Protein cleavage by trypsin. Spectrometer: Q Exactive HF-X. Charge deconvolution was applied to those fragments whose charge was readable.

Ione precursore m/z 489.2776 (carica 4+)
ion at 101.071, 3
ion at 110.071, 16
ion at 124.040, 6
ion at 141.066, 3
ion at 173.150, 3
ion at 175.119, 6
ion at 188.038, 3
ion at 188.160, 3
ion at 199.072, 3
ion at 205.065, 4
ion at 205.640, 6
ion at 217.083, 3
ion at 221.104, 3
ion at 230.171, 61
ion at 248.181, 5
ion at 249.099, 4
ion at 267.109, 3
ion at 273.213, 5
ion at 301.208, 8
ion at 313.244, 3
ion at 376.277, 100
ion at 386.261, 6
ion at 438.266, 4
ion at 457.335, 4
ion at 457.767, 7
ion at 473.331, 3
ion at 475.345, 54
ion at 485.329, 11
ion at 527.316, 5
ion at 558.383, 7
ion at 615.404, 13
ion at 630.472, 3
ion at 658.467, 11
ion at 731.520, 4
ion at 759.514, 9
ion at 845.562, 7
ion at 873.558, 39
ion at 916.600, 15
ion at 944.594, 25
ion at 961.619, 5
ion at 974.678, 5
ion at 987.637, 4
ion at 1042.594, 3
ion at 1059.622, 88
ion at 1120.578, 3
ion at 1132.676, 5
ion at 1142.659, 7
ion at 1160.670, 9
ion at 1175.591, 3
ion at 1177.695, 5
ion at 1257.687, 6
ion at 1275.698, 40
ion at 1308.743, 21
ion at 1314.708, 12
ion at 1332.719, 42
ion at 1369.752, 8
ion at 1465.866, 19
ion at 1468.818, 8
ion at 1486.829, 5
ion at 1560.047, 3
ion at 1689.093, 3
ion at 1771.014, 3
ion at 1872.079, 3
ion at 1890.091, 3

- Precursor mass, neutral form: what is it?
  Mass (neutral) 1953.081 Da, computed as (m/z − 1.00728) × 4.

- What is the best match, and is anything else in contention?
  [TMT6plex]-AK[TMT6plex]TNADTDGM[Oxidation]VK[TMT6plex], probability 0.99

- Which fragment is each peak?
  m/z 199.07: DT-H2O internal
m/z 205.07: GM[Oxidation] internal
m/z 217.08: DT internal
m/z 230.17: intact tag
m/z 273.21: a1
m/z 301.21: b1
m/z 376.28: y1
m/z 457.34: y2-H2O
m/z 475.35: y2
m/z 558.38: y3-CH4SO
m/z 615.40: y4-CH4SO
m/z 630.47: a2
m/z 658.47: b2
m/z 731.52: a3
m/z 759.51: b3
m/z 845.56: a4
m/z 873.56: b4
m/z 916.60: a5
m/z 944.59: b5
m/z 1042.59: b6-NH3
m/z 1059.62: b6
m/z 1132.68: a7
m/z 1142.66: b7-H2O
m/z 1160.67: b7
m/z 1257.69: b8-H2O
m/z 1275.70: b8
m/z 1314.71: b9-H2O
m/z 1332.72: b9